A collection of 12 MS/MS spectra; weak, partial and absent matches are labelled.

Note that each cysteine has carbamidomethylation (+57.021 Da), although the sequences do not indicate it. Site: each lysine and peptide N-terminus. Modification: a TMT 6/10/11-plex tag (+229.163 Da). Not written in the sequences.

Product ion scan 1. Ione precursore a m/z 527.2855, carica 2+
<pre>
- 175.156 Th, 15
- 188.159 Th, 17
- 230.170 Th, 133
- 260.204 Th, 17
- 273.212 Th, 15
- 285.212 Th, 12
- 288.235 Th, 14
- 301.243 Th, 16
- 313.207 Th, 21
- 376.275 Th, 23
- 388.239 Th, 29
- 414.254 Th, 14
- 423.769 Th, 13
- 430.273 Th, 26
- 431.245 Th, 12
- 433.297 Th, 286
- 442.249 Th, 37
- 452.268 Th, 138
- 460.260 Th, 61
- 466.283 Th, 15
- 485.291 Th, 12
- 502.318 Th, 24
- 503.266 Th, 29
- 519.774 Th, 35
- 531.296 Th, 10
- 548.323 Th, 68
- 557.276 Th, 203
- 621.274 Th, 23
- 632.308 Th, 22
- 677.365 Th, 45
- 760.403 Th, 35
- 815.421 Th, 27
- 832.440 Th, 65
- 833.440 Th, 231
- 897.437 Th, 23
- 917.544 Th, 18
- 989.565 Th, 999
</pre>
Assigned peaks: no ion series assigned
Leading candidate: unidentified

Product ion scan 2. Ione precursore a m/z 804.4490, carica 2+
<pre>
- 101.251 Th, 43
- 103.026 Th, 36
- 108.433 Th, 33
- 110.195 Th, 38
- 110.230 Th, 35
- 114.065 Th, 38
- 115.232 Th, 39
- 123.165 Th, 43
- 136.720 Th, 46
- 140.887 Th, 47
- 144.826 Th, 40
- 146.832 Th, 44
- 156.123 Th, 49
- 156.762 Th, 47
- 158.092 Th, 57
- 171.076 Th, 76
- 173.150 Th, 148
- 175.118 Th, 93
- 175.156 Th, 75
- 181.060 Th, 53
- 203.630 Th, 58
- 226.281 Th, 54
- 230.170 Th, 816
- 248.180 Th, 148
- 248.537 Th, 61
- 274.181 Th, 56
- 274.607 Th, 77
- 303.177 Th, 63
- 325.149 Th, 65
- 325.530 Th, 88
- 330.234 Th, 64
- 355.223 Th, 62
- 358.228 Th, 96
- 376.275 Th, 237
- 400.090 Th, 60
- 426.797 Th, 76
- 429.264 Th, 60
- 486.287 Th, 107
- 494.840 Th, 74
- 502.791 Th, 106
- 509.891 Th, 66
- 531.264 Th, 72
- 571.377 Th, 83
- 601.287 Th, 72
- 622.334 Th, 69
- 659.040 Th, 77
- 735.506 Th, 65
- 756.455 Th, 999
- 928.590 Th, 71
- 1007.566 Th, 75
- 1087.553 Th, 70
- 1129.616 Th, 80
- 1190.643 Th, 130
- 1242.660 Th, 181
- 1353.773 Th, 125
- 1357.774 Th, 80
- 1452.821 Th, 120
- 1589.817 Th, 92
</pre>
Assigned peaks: no ion series assigned
Leading candidate: no peptide assigned

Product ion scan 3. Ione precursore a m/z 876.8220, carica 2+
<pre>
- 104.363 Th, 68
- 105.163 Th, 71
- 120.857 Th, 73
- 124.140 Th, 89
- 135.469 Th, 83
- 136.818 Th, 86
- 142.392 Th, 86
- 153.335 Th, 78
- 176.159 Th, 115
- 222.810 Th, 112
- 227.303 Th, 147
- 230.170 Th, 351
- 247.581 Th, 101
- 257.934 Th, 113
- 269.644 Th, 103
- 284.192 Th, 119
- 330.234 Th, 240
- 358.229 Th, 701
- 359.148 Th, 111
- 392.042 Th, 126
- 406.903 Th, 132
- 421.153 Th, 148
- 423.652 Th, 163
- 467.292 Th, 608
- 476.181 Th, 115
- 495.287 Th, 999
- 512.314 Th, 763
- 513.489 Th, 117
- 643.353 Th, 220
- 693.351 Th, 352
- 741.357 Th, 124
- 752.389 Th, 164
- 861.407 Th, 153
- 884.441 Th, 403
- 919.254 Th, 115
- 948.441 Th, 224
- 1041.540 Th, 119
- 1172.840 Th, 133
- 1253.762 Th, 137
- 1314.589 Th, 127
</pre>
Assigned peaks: no ion series assigned
Leading candidate: unidentified

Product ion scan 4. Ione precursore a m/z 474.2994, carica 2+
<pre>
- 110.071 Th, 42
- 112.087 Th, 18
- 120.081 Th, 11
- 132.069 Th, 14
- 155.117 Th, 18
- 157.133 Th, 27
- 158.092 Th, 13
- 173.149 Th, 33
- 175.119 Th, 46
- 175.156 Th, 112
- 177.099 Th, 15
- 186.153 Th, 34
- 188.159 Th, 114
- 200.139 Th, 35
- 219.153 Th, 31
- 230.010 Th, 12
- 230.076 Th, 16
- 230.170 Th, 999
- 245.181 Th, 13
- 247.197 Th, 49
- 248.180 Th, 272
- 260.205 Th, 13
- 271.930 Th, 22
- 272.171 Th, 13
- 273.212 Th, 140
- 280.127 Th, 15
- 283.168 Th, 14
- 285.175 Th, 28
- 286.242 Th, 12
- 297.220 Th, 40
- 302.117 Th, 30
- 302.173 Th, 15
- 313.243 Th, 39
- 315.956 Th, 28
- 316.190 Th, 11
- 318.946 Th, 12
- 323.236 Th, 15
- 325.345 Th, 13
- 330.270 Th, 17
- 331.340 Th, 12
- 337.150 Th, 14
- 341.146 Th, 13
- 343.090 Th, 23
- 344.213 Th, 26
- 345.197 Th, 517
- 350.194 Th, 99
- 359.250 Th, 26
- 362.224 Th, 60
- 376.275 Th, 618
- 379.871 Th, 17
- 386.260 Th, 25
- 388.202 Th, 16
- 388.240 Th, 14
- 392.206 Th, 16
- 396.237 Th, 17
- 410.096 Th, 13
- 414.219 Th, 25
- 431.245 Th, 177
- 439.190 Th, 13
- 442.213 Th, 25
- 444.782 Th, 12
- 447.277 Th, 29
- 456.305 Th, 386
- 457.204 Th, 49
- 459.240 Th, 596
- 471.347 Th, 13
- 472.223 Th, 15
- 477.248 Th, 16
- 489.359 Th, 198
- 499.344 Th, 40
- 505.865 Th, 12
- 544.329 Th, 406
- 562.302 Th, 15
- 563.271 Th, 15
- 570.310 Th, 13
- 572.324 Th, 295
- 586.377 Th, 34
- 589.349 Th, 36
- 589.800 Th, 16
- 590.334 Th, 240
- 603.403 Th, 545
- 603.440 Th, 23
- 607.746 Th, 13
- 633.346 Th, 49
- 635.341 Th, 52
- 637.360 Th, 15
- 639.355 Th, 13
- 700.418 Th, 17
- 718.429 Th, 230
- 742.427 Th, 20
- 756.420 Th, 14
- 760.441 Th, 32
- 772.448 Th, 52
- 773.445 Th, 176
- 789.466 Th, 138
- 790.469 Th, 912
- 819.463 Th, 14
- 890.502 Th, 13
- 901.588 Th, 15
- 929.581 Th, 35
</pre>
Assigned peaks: no ion series assigned
Leading candidate: unassigned

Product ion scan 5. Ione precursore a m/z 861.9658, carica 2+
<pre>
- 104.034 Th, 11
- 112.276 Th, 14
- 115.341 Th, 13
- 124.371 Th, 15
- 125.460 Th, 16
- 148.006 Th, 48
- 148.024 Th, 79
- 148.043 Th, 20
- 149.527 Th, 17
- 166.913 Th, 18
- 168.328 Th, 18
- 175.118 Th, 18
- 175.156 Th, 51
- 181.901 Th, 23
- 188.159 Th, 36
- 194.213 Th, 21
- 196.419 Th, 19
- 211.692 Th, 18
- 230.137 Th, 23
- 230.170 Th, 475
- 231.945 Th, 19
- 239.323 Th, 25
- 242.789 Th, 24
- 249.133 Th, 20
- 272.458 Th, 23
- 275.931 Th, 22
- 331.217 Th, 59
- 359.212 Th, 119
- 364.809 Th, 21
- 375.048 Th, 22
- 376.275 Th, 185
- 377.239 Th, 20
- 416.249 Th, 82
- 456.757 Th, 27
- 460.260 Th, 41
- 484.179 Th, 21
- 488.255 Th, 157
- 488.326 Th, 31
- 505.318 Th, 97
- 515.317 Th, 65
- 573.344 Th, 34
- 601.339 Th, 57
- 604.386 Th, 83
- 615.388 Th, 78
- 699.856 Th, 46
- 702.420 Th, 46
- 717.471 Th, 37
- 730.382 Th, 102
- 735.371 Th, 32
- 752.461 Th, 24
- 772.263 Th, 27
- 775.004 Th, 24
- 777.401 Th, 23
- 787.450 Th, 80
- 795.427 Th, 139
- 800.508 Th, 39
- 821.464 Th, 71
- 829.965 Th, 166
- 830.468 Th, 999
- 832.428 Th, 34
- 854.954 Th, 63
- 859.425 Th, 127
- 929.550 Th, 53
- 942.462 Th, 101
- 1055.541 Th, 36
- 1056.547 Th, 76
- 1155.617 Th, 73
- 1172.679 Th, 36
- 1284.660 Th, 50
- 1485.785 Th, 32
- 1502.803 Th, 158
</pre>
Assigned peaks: 376.275 y1; 505.318 y2; 604.386 y3; 717.471 y4; 359.212 b1; 488.255 b2; 601.339 b3; 730.382 b4; 859.425 b5; 800.508 y5-64; 929.550 y6-64; 942.462 b6-64; 1055.541 b7-64; 331.217 a1; 460.260 a2; 573.344 a3; 829.965 prec-64(2+); 230.170 whole tag
Leading candidate: EELEEM[Oxidation]LVEK
Chance of being right: 98%
Elemental formula: C69[13C]8H129N13[15N]2O26S | Share of listed intensity explained: 40% | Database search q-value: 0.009 | Stretches of unproven order: none

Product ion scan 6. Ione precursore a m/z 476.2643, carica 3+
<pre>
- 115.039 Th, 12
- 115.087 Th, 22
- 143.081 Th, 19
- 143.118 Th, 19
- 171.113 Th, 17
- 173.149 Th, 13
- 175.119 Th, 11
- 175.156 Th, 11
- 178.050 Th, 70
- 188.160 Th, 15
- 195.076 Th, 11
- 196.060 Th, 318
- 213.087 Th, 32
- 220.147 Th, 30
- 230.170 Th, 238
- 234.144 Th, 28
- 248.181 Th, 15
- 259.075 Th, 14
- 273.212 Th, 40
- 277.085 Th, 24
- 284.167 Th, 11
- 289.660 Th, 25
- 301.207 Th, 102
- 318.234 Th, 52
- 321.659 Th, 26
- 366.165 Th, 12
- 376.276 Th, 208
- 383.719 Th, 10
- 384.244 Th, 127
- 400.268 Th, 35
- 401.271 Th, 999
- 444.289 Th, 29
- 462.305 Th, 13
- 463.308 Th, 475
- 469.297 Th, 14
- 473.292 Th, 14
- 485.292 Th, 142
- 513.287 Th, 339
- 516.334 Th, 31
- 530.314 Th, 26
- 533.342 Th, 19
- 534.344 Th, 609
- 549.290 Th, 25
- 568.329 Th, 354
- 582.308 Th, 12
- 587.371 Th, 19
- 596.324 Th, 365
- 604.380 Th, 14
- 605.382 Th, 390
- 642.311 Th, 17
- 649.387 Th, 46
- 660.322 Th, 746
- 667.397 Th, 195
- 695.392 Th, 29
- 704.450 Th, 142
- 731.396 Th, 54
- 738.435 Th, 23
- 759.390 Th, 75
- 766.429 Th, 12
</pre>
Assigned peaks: no ion series assigned
Leading candidate: none found

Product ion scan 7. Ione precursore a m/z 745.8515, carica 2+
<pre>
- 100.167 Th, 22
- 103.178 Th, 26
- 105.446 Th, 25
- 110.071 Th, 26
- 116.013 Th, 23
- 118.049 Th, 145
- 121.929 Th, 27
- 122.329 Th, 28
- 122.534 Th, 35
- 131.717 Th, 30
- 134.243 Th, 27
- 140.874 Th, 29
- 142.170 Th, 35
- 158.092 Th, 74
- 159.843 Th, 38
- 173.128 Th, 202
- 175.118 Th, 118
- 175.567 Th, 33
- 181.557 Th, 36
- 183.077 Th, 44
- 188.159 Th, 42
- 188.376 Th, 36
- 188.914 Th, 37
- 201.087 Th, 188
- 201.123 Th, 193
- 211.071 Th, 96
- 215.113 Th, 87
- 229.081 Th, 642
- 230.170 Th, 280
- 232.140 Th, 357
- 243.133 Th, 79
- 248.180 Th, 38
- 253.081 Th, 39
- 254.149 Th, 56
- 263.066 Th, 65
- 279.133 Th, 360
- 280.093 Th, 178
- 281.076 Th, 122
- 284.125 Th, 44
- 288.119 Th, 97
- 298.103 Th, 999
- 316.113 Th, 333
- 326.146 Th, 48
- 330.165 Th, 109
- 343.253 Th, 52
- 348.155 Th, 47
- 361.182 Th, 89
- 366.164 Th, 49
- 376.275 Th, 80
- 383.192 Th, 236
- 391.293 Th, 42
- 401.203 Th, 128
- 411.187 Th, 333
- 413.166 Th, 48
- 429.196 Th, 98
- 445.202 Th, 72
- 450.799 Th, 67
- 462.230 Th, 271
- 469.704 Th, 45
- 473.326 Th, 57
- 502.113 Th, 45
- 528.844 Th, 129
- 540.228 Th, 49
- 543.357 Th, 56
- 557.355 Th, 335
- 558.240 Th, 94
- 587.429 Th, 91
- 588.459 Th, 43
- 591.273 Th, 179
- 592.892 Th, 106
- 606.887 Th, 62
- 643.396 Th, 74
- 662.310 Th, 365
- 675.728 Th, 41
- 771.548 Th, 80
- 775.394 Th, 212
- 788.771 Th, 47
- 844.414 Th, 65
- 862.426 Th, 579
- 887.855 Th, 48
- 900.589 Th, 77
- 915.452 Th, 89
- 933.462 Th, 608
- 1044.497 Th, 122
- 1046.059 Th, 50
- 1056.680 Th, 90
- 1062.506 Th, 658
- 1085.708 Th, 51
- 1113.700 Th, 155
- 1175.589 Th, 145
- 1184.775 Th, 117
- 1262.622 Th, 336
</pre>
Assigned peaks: no ion series assigned
Leading candidate: no confident match

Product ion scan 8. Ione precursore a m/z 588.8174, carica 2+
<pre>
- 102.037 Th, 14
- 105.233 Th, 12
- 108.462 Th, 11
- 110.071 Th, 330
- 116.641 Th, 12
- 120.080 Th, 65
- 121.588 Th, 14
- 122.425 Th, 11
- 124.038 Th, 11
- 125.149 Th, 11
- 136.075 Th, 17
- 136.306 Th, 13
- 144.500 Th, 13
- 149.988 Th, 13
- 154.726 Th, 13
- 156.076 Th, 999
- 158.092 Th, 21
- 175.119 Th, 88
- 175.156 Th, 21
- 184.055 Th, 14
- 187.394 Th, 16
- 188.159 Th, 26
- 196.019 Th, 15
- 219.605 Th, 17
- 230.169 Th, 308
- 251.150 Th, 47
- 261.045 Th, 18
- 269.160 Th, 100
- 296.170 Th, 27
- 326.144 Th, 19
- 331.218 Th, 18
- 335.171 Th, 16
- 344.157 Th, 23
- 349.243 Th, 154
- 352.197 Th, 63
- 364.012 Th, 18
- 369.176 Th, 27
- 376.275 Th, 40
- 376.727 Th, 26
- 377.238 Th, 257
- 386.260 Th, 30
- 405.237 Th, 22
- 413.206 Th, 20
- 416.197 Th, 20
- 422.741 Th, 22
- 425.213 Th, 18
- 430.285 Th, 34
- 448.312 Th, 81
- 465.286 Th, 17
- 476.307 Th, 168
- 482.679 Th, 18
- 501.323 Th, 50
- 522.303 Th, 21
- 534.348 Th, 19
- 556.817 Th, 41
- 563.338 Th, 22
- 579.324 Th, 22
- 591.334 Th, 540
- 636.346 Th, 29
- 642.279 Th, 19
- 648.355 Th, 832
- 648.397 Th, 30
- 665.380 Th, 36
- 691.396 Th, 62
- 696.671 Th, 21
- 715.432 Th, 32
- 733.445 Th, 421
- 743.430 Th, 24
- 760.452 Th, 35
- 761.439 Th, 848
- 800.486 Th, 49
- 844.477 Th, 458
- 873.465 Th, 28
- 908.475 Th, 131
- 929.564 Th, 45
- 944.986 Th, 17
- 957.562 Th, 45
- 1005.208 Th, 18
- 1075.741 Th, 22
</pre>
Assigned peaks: no ion series assigned
Leading candidate: unidentified

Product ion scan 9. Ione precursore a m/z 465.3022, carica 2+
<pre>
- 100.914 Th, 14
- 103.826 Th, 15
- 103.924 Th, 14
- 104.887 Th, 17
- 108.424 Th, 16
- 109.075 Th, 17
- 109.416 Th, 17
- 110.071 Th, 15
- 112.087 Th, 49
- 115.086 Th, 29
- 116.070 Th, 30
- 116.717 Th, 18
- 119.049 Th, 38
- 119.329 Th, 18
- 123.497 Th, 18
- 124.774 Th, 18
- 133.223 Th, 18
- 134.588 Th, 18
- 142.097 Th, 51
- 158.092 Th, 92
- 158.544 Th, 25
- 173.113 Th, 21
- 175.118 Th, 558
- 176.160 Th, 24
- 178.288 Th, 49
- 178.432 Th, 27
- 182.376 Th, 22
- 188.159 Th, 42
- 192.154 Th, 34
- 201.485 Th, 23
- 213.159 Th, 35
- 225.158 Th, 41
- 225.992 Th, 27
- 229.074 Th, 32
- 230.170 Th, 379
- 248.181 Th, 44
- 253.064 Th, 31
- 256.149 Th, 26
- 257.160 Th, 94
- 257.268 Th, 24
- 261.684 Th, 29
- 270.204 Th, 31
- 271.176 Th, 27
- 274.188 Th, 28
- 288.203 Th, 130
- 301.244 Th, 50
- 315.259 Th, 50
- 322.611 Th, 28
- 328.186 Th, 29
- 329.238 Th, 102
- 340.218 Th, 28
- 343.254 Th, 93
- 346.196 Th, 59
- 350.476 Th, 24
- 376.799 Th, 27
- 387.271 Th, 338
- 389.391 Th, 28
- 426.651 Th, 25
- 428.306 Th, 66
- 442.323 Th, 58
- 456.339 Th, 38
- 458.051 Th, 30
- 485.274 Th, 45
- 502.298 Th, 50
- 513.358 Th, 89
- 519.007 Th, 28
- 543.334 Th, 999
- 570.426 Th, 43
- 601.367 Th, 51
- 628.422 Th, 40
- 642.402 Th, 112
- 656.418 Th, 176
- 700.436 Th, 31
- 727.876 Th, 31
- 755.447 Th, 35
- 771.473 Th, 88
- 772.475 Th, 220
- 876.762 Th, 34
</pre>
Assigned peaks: no ion series assigned
Leading candidate: no peptide assigned

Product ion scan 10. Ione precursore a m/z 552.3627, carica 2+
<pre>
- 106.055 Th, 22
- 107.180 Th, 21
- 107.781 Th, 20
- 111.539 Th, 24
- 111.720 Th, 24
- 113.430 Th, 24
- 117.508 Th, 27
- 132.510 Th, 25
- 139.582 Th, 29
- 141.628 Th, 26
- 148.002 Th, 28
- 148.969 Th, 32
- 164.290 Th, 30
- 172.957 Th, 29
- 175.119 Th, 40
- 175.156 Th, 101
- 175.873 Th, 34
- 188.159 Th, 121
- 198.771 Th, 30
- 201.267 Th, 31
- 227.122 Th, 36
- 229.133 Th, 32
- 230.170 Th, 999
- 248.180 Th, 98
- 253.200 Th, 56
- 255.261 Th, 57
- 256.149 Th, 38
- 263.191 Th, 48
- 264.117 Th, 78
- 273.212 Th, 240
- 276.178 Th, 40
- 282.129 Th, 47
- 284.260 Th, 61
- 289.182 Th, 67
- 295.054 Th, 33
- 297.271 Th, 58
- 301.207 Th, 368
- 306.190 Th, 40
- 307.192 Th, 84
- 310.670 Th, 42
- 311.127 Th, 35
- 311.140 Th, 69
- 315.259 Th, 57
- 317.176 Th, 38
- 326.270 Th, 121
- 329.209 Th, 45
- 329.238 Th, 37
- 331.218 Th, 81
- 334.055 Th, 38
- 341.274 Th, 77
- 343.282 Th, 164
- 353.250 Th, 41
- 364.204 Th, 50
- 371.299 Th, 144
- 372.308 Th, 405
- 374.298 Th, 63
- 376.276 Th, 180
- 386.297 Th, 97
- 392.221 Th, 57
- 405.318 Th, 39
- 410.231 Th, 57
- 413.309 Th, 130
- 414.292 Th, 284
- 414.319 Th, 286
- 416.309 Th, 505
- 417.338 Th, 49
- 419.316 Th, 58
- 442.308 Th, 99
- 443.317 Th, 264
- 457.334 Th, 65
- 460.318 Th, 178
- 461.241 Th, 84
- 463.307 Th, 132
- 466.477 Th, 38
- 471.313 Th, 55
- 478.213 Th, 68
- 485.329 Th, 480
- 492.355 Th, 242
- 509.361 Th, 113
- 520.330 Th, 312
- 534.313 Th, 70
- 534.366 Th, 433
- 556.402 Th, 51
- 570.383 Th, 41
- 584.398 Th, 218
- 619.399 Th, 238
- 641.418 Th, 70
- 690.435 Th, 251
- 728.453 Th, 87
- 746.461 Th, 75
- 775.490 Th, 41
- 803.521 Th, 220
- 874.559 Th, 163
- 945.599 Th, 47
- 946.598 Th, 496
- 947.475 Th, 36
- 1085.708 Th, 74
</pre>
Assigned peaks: 376.276 y1; 520.330 y3; 619.399 y4; 690.435 y5; 803.521 y6; 301.207 b1; 414.292 b2; 485.329 b3; 584.398 b4; 728.453 b6; 273.212 a1; 386.297 a2; 457.334 a3; 556.402 a4; 230.170 whole tag
Leading candidate: ALAVSGK
Chance of being right: 30%

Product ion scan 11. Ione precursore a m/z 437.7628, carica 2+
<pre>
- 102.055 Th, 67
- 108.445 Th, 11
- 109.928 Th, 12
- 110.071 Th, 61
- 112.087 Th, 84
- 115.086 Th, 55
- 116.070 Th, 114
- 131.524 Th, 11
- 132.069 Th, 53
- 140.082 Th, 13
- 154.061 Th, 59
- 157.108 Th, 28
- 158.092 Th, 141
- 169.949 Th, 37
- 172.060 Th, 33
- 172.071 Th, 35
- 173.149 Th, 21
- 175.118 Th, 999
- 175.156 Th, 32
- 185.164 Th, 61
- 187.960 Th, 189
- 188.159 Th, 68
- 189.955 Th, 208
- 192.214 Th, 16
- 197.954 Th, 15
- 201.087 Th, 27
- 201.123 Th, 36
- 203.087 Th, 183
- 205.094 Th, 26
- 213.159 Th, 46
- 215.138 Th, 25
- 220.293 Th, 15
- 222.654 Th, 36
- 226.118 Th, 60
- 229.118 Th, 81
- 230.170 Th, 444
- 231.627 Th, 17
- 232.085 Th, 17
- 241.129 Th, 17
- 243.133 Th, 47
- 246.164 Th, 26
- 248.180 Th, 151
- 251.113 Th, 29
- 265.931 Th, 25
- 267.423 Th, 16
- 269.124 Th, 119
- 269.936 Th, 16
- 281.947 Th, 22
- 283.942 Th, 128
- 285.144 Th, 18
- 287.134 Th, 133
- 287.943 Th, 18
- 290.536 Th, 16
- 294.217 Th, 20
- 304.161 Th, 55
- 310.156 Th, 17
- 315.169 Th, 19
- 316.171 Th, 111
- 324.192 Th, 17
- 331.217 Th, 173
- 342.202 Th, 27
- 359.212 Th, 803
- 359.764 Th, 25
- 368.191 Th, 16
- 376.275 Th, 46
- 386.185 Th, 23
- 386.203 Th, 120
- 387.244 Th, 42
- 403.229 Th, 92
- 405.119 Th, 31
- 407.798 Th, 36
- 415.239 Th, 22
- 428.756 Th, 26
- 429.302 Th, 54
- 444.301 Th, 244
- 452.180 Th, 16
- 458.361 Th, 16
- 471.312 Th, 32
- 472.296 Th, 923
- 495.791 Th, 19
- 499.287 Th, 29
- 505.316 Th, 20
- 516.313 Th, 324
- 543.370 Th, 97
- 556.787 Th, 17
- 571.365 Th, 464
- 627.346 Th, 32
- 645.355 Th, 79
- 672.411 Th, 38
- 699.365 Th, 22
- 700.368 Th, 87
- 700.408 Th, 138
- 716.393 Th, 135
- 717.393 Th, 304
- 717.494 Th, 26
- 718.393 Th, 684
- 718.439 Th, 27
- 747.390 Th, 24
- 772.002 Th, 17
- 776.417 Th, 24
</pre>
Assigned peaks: no ion series assigned
Leading candidate: no peptide assigned

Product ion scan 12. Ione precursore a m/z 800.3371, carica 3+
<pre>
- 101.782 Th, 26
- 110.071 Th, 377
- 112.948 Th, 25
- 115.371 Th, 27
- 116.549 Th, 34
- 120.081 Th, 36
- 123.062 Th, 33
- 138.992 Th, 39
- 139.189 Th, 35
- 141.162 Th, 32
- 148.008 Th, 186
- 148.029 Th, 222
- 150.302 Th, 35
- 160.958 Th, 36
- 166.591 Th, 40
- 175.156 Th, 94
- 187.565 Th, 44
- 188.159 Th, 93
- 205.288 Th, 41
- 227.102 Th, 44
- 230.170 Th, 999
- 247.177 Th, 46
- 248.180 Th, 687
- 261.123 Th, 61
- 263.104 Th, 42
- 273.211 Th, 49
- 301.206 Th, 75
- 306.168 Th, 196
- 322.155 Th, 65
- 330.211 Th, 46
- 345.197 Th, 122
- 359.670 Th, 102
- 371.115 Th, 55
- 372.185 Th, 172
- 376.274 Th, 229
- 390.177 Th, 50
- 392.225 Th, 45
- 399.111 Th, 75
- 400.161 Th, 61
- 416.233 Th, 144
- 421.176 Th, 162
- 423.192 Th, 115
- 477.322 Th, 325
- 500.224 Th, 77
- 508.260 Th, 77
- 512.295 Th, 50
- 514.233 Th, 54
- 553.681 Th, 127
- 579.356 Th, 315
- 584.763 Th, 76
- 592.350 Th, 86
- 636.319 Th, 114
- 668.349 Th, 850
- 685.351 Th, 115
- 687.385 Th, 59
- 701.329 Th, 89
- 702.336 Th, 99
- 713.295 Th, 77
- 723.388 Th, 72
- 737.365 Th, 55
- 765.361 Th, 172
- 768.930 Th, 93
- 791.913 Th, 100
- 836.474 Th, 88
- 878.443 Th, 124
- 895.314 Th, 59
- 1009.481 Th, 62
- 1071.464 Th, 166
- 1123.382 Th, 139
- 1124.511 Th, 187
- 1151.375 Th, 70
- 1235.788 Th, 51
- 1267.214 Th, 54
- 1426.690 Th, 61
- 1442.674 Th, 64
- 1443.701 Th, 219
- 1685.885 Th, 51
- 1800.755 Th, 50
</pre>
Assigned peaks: no ion series assigned
Leading candidate: no confident match

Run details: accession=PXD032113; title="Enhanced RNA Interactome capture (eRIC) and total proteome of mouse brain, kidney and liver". Biological source: Mus musculus. Organ cryosections UV-crosslinked (254 nm) or not, lysed, poly(A) RNPs captured on LNA2.T beads and RNase-eluted; SP3 digestion, TMT10plex labelling, high-pH fractionation; nano-LC C18 on Orbitrap Fusion Lumos, positive DDA. enzyme=trypsin. The spectra were recorded on Orbitrap Fusion Lumos.